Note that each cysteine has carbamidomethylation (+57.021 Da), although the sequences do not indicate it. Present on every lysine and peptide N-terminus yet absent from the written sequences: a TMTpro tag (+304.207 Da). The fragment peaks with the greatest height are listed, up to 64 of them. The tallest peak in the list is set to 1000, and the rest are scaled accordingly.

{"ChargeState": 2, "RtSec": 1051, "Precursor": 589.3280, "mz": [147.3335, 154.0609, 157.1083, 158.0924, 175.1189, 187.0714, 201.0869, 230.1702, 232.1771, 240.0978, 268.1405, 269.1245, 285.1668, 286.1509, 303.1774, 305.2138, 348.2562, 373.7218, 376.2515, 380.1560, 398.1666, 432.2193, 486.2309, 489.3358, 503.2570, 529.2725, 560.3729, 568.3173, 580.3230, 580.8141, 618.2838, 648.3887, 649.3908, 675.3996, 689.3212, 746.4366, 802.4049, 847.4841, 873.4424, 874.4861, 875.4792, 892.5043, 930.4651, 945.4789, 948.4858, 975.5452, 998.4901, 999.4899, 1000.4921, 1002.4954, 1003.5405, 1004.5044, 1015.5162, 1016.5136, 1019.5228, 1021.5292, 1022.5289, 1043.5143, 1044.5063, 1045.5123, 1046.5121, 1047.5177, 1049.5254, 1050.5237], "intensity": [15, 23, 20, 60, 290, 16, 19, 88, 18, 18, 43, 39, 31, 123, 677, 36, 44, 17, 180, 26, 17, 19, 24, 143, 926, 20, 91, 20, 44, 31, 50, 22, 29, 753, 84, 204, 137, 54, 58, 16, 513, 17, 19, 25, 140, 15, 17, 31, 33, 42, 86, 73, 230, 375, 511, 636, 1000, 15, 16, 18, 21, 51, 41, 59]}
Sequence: AIADAEQR
Reliability: firm, 99%
Lower-ranked matches: none close
Modified residues: only the fixed ones
Elemental formula: C43[13C]7H85N13[15N]2O17
Precursor error: -0.8 ppm
Matched intensity: 55%
Explained peaks: [(157.11, "y1-18"), (158.09, "y1-17"), (175.12, "y1"), (187.07, "int(AD)"), (201.09, "int(AE)"), (285.17, "y2-18"), (286.15, "y2-17"), (303.18, "y2"), (305.21, "cleaved tag"), (348.26, "a1"), (376.25, "b1"), (432.22, "y3"), (486.23, "y4-17"), (489.34, "b2"), (503.26, "y4"), (560.37, "b3"), (580.32, "prec-18^2"), (580.81, "prec-17^2"), (618.28, "y5"), (675.40, "b4"), (689.32, "y6"), (746.44, "b5"), (802.40, "y7"), (847.48, "a6"), (875.48, "b6"), (975.55, "a7"), (1003.54, "b7")]

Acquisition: Sample: Mus musculus. The sample: extract: streptavidin-enriched biotinylated proteins; fraction: fraction 1. Enzymatic digestion was performed using trypsin. Fragmentation: HCD.